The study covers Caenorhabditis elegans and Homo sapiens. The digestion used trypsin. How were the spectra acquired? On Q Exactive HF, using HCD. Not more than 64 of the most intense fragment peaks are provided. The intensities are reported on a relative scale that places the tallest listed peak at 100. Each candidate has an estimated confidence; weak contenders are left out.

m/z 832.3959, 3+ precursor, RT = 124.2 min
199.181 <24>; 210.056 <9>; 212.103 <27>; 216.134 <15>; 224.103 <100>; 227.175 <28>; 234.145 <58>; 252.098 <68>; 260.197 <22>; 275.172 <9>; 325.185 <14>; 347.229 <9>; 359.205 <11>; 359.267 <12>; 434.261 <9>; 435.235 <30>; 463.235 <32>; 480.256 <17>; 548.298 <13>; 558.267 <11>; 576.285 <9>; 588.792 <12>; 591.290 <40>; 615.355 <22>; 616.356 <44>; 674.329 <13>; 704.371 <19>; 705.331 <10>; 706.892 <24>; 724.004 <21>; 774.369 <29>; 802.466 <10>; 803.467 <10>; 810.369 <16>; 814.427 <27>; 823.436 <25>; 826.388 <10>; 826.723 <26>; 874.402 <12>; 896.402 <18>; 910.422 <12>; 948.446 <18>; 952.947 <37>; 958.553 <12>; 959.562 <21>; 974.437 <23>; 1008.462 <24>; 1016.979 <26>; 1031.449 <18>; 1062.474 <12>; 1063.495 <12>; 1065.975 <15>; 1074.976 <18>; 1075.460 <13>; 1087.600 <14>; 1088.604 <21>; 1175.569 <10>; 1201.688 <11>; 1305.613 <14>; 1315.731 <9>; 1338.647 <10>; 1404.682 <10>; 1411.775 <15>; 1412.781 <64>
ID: (pyro)-QLTHQLEDAEERADQAENSLSK (99%)
Calculated mass: 2494.1572 Da; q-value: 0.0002; Source protein: Myosin-4 (unc-54, P02566); Taxon: Caenorhabditis elegans; Observed mass: 2494.166 Da; Residues the ladder does not order: Q1-T3, E7-D8, A9-E10, E11-D14, A16-E17, S21-K22
Annotated peaks: 234.145 is y2, 591.290 is b5, 952.947 is y17++, 463.235 is b4, 435.235 is a4, 774.369 is y14++, 826.723 is p-NH3+++, 1016.979 is y18++, 1008.462 is y18-NH3++, 974.437 is b17++, 724.004 is y19+++, 704.371 is b6, 1074.976 is b19++, 1031.449 is b18++, 896.402 is y16++, 948.446 is b8, 480.256 is internal-LTHQ, 810.369 is b14++, 216.134 is y2-H2O, 1065.975 is b19-H2O++, 674.329 is y12++, 548.298 is y5, 874.402 is b15++, 826.388 is p-H2O+++, 347.229 is y3, 434.261 is y4